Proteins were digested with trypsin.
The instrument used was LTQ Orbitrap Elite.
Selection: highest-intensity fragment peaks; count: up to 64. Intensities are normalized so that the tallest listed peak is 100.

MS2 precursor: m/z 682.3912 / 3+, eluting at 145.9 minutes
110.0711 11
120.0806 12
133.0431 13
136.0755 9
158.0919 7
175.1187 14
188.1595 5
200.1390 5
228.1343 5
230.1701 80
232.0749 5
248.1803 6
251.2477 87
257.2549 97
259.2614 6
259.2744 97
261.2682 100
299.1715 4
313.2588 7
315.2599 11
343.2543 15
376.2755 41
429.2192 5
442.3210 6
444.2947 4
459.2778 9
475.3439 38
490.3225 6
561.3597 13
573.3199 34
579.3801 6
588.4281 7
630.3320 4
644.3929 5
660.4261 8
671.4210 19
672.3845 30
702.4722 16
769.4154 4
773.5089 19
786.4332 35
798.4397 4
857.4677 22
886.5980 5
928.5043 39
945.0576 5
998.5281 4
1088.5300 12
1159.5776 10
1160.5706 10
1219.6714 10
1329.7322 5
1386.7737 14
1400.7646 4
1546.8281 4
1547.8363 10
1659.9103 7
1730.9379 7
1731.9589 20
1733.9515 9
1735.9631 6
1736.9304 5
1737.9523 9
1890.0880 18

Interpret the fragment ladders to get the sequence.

At charge 3+, a precursor m/z of 682.3912 gives a neutral mass of 2044.152 Da.

y series, reading in from the C-terminus, initial value water plus a proton (19.018):
y1 376.2755: +357.2577 = K(+229.16)
y2 475.3439: +99.0684 = V
y3 588.4281: +113.0842 = L/I
y4 702.4722: +114.0441 = N
y5 773.5089: +71.0367 = A
y6 886.5980: +113.0891 = L/I
Difference between MH+ and the last y ion: 1158.56 = a gap, left open

The b series is read from the N-terminus and starts from a proton (1.007):
b2 459.2778: +458.2705 = possibly Q + T, after taking off the terminal +229.16
b3 573.3199: +114.0421 = N
b4 672.3845: +99.0646 = V
b5 786.4332: +114.0487 = N
b6 857.4677: +71.0345 = A
b7 928.5043: +71.0366 = A
b8 1088.5300: +160.0257 = C(+57.02)
b9 1159.5776: +71.0476 = A

That gives {458.2705}NVNAAC[Carbamidomethyl]ALANLVK[TMT6plex]; these steps do not settle the rest. Mass does not tell L from I, so L stands for either.

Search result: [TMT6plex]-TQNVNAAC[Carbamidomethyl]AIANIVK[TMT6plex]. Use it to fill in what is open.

[TMT6plex]-TQ accounts for the 458.2705 gap (calc. 458.269).
The peptide's calculated mass is 2044.150 Da.

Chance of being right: 0.99
Labelled peaks: 376.2755 (y1), 475.3439 (y2), 588.4281 (y3), 702.4722 (y4), 773.5089 (y5), 886.5980 (y6), 459.2778 (b2), 573.3199 (b3), 672.3845 (b4), 786.4332 (b5), 857.4677 (b6), 928.5043 (b7), 1088.5300 (b8), 1159.5776 (b9), 644.3929 (a4), 299.1715 (int(IAN)), 133.0431 (imm. C(cam)), 230.1701 (cleaved tag)
Likely also present: [TMT6plex]-LFAVGGK[TMT6plex]EDNLVLGR [z=3] - 175.1187 (y1), 444.2947 (y4), 490.3225 (b2), 561.3597 (b3), 660.4261 (b4), 671.4210 (y6)